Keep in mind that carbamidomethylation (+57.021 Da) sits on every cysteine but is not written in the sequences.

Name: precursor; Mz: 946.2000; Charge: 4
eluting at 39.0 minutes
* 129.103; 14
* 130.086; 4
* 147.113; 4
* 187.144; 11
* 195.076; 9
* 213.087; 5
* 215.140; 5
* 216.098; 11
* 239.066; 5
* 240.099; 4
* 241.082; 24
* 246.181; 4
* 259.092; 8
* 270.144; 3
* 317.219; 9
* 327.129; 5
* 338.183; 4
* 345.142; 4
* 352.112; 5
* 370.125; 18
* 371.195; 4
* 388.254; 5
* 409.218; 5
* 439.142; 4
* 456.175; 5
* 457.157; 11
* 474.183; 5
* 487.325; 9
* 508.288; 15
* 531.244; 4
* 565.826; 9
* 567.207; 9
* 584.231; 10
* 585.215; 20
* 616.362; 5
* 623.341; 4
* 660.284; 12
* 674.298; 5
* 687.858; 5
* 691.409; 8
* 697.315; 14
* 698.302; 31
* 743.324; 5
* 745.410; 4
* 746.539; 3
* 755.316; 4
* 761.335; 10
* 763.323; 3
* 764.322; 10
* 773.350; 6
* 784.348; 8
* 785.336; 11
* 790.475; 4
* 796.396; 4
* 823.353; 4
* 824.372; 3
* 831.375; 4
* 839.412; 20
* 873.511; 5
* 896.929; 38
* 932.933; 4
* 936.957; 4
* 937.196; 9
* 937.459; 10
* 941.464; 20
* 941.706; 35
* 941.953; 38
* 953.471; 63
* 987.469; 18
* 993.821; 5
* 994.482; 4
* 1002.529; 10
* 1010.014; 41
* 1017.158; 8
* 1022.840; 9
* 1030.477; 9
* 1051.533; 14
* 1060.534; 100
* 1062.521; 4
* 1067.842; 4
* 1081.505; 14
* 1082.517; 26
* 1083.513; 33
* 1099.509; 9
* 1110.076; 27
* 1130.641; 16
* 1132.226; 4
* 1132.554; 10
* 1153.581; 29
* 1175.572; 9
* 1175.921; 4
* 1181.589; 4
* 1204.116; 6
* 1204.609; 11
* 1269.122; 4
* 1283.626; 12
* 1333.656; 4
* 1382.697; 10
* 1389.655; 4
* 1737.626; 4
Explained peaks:
147.113: y1 +K
246.181: y2 +V
317.219: y3 +A
388.254: y4 +A
487.325: y5 +V
616.362: y6 +E
745.410: y7 +E
873.511: y8 +K
1130.641: y10 +KE
565.826: y10²⁺
623.341: y11²⁺ +D
687.858: y12²⁺ +E
839.412: y15²⁺ +SSE
896.929: y16²⁺ +D
953.471: y17²⁺ +L
1010.014: y18²⁺ +I
1060.534: y19²⁺ +T
1110.076: y20²⁺ +V
1153.581: y21²⁺ +S
1204.116: y22²⁺ +T
993.821: y27³⁺
1022.840: y28³⁺ +S
1132.226: y31³⁺ +SQI
474.183: b4
987.469: b9
831.375: b15²⁺
129.103: y1-H2O
130.086: y1-NH3
1051.533: y19-H2O²⁺
240.099: b2-H2O
241.082: b2-NH3
370.125: b3-NH3
456.175: b4-H2O
457.157: b4-NH3
584.231: b5-H2O
585.215: b5-NH3
697.315: b6-H2O
698.302: b6-NH3
784.348: b7-H2O
785.336: b7-NH3
941.464: precursor-H2O⁴⁺
941.706: precursor-NH3⁴⁺
187.144: internal TI-CO
215.140: internal TI
216.098: internal SQ
259.092: internal EE
327.129: internal ESQ-H2O
345.142: internal ESQ
371.195: internal EVAA
941.953: precursor-NH3⁴⁺ 13C
1132.554: y31³⁺ 13C
1204.609: y22²⁺ 13C
Suggested sequence: QEESQISGKEEETSVTILDSSEEDKEKEEVAAVK via the M+1 peak
Estimated confidence: high, 90%
PTMs: none
Backbone bonds with an ion: 24 of 33
From protein: Sperm surface protein Sp17 (SPA17, Q15506)
Residues: 87-120
Neutral mass: 3780.771 Da (M+1 peak)

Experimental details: The sample derives from Homo sapiens. The proteins had been digested by trypsin. For these spectra the fragmentation method was HCD.